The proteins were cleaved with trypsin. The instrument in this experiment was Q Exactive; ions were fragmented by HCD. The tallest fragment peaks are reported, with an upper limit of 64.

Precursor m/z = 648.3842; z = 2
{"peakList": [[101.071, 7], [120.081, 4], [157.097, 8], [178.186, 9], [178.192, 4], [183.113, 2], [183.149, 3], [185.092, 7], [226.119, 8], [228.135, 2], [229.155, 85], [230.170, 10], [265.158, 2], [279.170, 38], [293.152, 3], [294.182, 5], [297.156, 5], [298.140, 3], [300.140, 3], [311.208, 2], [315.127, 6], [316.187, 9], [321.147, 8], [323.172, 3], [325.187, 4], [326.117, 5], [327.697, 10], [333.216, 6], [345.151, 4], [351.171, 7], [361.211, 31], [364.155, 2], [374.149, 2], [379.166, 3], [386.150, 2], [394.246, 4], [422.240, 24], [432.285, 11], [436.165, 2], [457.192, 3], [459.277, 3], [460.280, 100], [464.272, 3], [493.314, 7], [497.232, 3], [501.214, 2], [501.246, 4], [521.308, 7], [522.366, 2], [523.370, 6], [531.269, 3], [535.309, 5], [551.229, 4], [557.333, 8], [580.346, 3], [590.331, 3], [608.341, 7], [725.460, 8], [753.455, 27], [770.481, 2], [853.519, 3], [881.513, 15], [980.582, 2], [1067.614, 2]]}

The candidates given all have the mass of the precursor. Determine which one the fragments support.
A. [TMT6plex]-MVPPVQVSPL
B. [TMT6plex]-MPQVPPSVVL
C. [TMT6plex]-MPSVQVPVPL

A, that is, [TMT6plex]-MVPPVQVSPL.

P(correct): 99%
Fragment assignments: y2 (229.155), y3 (316.187), b1 (361.211), b2 (460.280), b3 (557.333), b5 (753.455), b6 (881.513), b7 (980.582), b8 (1067.614), a1 (333.216), a2 (432.285), a5 (725.460), a6 (853.519), int. SP-CO (157.097), int. SP (185.092), int. VQ (228.135), int. VPP (294.182), int. PVQ (325.187), int. PPVQ (422.240), int. PPVQV (521.308), int. PPVQVS (608.341), immonium Q (101.071), cleaved tag (230.170)